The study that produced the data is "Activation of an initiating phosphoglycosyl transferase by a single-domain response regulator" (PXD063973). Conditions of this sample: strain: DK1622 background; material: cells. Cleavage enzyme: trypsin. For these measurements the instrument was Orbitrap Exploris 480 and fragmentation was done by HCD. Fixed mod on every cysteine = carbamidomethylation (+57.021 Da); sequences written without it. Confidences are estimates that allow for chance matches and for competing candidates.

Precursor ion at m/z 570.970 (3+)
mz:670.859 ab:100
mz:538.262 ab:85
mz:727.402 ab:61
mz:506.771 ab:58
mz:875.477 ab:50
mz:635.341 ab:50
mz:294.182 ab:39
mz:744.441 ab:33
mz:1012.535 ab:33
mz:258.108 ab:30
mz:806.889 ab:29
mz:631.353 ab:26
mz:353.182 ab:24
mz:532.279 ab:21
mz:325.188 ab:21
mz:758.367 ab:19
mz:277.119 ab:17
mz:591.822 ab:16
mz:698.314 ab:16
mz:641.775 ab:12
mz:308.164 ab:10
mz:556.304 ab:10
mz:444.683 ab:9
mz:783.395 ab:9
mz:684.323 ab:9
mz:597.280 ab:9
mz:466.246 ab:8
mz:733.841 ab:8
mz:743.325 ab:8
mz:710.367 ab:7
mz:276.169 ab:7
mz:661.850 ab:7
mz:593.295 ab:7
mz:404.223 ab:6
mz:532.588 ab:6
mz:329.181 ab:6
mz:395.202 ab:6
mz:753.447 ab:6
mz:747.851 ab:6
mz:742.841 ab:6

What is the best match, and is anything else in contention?
EQIASAVHMIVQQTR
Reliability: high, 99%
Next best: -

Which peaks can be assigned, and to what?
258.108 b2; 276.169 y2; 329.181 int ASAV; 353.182 b3-H2O; 395.202 int SAVH; 404.223 y3; 506.771 y8^2; 532.279 y4; 556.304 y9^2; 591.822 y10^2; 631.353 y5; 635.341 y11^2; 661.850 y12-H2O^2; 670.859 y12^2; 727.402 y13^2; 744.441 y6; 875.477 y7; 1012.535 y8